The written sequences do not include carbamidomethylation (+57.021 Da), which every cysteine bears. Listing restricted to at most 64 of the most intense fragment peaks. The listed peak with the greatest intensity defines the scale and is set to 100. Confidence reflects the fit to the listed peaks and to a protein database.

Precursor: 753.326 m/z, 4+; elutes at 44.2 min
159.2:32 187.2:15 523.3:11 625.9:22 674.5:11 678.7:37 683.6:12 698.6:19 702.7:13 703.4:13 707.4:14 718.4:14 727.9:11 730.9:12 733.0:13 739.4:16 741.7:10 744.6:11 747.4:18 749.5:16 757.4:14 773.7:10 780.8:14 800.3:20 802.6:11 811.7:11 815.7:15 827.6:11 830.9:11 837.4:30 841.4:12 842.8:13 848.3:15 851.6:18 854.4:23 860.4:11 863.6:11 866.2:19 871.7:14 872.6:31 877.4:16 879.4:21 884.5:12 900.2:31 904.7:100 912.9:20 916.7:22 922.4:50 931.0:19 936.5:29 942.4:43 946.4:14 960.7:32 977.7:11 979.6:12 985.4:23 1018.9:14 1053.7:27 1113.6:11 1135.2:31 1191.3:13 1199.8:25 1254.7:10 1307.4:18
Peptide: SVNPSQEYWSMAHKDHKMDTDTSCR
Assignment confidence: 99%
Other candidates: -
Formula: C124H188N38O44S3
Explained intensity: 33%
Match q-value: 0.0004
Source protein: IQ motif and SEC7 domain-containing protein 1 isoform X1 (IQSEC1, A0ABM5FK67)
Species: Pogona vitticeps
Measured neutral mass: 3009.275 Da
Stretches of unproven order: S1-V2, N3-P4, S5-Q6, S10-M11, A12-H13, K14-D15, T20-D21, T22-C24
Identified fragments: 159.2 immonium W | 187.2 b2 | 523.3 y4 | 625.9 y10^2+ | 739.4 y6 | 747.4 y12^2+ | 800.3 y19^3+ | 851.6 y14^2+ | 854.4 y7 | 877.4 a8 | 942.4 y23^3+ | 946.4 b24^3+ | 960.7 y16^2+ | 985.4 y8 | 1053.7 y17^2+ | 1113.6 y9 | 1135.2 y18^2+ | 1199.8 y19^2+ | 1307.4 y21^2+

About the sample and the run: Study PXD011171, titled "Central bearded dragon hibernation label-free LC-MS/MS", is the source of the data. Organism(s): Pogona vitticeps. Proteins were cut into peptides with trypsin. Data were collected on Orbitrap Fusion Lumos. Fragment m/z values are accurate only to about 0.5.